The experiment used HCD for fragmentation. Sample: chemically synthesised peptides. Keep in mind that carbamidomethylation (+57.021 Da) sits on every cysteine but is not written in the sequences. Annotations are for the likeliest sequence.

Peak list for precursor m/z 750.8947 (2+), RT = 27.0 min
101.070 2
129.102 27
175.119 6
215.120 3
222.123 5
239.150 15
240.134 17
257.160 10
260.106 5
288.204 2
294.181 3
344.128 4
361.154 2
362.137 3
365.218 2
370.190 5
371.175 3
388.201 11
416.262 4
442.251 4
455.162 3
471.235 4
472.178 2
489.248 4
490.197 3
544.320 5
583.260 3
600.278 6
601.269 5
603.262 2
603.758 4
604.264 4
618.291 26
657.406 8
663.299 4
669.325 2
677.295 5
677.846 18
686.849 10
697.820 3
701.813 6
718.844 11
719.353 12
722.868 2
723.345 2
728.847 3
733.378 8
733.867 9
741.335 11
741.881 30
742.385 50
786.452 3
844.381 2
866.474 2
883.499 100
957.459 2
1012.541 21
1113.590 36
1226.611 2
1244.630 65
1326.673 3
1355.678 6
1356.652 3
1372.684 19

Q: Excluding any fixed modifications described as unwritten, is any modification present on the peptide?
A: No, nothing to report.

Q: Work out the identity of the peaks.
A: 175.119 [y1], 288.204 [y2], 416.262 [y3], 544.320 [y4], 657.406 [y5], 786.452 [y6], 883.499 [y7], 442.251 [y7(2+)], 1012.541 [y8], 1113.590 [y9], 1244.630 [y10], 1372.684 [y11], 686.849 [y11(2+)], 257.160 [b2], 388.201 [b3], 489.248 [b4], 618.291 [b5], 844.381 [b7], 1326.673 [b11], 866.474 [y7-NH3], 1226.611 [y10-H2O], 677.846 [y11-H2O(2+)], 239.150 [b2-H2O], 240.134 [b2-NH3], 370.190 [b3-H2O], 371.175 [b3-NH3], 471.235 [b4-H2O], 600.278 [b5-H2O], 601.269 [b5-NH3], 742.385 [prec-NH3(2+)], 260.106 [internal-QM], 344.128 [internal-MTE-H2O], 361.154 [internal-QMT], 362.137 [internal-MTE], 490.197 [internal-QMTE], 101.070 [Imm-Q]

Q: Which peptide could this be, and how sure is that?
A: KQMTEPELQQLR (confident)

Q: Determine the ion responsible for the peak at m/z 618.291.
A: m/z 618.291 is labelled b5, which refers to the first 5 residues (KQMTE), charge 1+.